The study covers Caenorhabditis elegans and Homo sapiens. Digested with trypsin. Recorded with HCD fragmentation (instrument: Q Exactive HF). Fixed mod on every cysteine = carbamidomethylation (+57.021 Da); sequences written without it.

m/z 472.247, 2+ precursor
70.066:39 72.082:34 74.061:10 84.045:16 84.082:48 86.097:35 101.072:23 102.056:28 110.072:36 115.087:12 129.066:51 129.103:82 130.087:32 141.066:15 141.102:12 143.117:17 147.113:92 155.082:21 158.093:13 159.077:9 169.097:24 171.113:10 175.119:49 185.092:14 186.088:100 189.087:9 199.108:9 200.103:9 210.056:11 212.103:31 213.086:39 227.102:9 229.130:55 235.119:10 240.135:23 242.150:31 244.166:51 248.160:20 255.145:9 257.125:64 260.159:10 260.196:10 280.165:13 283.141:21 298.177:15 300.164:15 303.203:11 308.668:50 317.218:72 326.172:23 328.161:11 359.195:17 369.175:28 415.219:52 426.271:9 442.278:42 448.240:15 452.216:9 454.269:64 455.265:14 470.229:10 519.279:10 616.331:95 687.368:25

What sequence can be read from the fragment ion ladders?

Precursor (2+) at m/z 472.247: neutral mass 942.479 Da.

From the C-terminus, the y series, with water plus one proton (19.018) as its origin:
y1 147.113: +128.095 = K
y2 248.160: +101.047 = T
y4 448.240: +200.080 = possibly A + E
y5 519.279: +71.039 = A
y6 616.331: +97.052 = P
y7 687.368: +71.037 = A
Going from the last y ion to the whole peptide (MH+): 256.12 = a gap consistent with Q + Q

We read the b series from the N-terminus, starting from a proton (1.007):
b? 129.066: +128.059 = possibly Q, or A + G
b? 186.088: +57.022 = G
b? 257.125: +71.037 = A
b? 328.161: +71.036 = A

Partial sequence: (128.059 Da)GAAPA(200.080 Da)TK.

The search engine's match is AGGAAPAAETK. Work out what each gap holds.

AG accounts for the 128.059 gap (calc. 128.059).
AE accounts for the 200.080 gap (calc. 200.080).
The peptide's calculated mass is 942.477 Da.

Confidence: near certain, 99%
Ion assignments: 70.066 is imm. P, 74.061 is imm. T, 84.045 is imm. E-H2O, 84.082 is imm. K-NH3, 101.072 is a2+, 102.056 is imm. E, 129.066 is b2+, 129.103 is y1-H2O+, 130.087 is y1-NH3+, 147.113 is y1+, 158.093 is a3+, 186.088 is b3+, 200.103 is int(GAA), 229.130 is a4+, 240.135 is int(AAP), 248.160 is y2+, 257.125 is b4+, 300.164 is a5+, 308.668 is y6++, 328.161 is b5+, 359.195 is y3-H2O+, 369.175 is int(PAAE), 448.240 is y4+, 519.279 is y5+, 616.331 is y6+, 687.368 is y7+